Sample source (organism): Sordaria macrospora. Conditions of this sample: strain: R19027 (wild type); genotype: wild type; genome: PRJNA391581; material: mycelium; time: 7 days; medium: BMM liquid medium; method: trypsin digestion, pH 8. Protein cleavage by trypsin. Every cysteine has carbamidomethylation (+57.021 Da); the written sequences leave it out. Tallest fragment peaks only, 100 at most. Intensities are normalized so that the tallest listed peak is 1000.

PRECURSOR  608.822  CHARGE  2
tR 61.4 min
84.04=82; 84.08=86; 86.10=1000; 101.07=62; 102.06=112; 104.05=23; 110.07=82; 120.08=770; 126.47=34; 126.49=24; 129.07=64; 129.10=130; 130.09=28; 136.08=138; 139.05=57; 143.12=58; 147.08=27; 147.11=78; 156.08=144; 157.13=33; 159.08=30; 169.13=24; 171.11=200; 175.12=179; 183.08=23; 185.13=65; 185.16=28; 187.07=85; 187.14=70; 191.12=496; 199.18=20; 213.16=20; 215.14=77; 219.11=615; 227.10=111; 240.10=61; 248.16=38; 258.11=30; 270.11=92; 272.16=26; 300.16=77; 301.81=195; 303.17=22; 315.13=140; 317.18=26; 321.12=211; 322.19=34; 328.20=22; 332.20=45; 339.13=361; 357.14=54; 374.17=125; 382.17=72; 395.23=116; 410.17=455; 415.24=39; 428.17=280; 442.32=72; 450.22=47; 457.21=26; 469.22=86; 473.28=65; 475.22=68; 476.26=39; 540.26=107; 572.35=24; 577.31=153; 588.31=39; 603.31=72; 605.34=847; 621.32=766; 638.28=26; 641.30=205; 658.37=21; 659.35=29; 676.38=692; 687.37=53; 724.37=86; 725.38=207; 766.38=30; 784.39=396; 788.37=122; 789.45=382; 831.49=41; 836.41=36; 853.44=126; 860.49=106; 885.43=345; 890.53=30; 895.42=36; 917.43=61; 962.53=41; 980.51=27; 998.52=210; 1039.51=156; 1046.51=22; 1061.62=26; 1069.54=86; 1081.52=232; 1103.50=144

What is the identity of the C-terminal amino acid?
It is arginine (R).

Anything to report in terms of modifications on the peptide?
Yes. Modification list: cyclisation to pyroglutamate on the N-terminus.

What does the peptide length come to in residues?
The peptide has 12 residues.

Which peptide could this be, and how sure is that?
* [Gln->pyro-Glu]-QASSALAPYGIR 0.90

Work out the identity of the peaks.
- 84.04: a1
- 86.10: imm. L/I
- 101.07: imm. Q
- 136.08: imm. Y
- 175.12: y1
- 183.08: b2
- 270.11: b3
- 272.16: SAL internal
- 328.20: y3-NH3
- 339.13: b4-H2O
- 357.14: b4
- 395.23: y7++
- 410.17: b5-H2O
- 428.17: b5
- 588.31: y5-NH3
- 605.34: y5
- 659.35: y6-NH3
- 676.38: y6
- 789.45: y7
- 860.49: y8
Probably mixed in: FALTYPEFTK, charge 2, m/z 608.82; its peaks: y1 147.11, b2 219.11, y2 248.16, b3 332.20, y5 621.32, y6 784.39, y7 885.43, y8 998.52